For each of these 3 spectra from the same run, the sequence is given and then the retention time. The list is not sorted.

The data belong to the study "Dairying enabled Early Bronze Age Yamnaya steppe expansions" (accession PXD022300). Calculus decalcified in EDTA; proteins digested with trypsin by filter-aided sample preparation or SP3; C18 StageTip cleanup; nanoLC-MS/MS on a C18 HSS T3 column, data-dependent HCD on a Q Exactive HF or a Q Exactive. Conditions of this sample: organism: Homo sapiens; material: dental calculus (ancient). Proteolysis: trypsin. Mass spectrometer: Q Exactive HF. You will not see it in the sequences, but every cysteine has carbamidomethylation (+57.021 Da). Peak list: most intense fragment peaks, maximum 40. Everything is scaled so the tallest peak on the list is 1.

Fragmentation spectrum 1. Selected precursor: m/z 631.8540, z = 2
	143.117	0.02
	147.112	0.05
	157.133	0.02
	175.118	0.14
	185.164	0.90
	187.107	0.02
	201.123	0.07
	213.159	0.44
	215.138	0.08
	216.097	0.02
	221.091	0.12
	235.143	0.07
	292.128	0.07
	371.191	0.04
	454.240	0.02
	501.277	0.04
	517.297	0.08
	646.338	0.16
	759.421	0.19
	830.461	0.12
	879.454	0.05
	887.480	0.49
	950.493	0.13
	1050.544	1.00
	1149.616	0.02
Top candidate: IVYGALEQIEK
Confidence: firm
Fragment ions:
ion	m/z
y(9)	1050.544
a(2)	185.164
y(8)	887.480
b(2)	213.159
y(6)	759.421
y(5)	646.338
y(7)	830.461
internal-YG	221.091
y(4)	517.297
internal-YGA	292.128
y(1)	147.112
internal-LEQ	371.191
y(10)	1149.616
RT (min): 44.5

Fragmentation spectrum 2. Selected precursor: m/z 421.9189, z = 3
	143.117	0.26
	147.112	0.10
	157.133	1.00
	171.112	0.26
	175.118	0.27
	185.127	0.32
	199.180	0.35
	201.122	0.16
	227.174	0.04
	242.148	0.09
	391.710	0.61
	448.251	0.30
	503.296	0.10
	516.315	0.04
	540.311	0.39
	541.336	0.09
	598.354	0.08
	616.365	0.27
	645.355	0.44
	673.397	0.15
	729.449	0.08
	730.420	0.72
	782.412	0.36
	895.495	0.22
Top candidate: AIAILHEELVR
Confidence: firm
Fragment ions:
ion	m/z
a(2)	157.133
b(7)-H2O	730.420
y(6)++	391.710
y(5)	645.355
y(9)++	540.311
y(6)	782.412
internal-IL-CO	199.180
b(2)	185.127
y(7)++	448.251
y(1)	175.118
y(7)	895.495
internal-IL	227.174
y(4)	516.315
RT (min): 45.8

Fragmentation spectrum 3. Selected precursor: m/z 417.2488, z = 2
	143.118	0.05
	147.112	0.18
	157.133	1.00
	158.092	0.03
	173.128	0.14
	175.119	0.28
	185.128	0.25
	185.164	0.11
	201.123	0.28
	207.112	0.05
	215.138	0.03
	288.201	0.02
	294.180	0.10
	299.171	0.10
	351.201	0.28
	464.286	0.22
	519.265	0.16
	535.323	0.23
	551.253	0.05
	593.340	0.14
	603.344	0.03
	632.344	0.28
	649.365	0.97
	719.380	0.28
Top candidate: ALNALGFK
Confidence: firm
Fragment ions:
ion	m/z
a(2)	157.133
y(6)	649.365
y(3)	351.201
y(6)-NH3	632.344
b(2)	185.128
y(5)	535.323
y(4)	464.286
y(1)	147.112
y(2)	294.180
b(3)	299.171
RT (min): 39.1